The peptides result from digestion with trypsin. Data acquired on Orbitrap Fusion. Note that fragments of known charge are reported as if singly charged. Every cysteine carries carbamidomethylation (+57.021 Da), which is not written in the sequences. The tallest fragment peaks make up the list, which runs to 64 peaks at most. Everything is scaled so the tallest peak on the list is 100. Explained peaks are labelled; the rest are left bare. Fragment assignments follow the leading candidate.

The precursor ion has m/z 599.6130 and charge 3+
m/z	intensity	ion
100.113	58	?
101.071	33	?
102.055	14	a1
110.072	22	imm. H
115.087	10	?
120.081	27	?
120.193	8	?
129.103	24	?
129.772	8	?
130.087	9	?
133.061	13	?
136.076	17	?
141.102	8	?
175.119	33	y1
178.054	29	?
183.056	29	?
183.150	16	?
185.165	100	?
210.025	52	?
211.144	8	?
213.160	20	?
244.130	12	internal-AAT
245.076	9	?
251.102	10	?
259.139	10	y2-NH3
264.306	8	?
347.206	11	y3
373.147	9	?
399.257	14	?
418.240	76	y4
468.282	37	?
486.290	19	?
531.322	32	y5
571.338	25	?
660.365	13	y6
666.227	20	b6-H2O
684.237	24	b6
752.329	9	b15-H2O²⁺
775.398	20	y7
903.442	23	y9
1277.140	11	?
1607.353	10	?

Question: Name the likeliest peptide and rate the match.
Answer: EECHGAPLGADEIAATR
Assignment confidence: 0.99
Other contenders: n/a

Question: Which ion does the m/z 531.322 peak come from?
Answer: m/z 531.322 represents y5, namely the last 5 residues (IAATR), charge 1+.

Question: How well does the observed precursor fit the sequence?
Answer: Against the calculated m/z of 599.6126, the error is +0.7 ppm.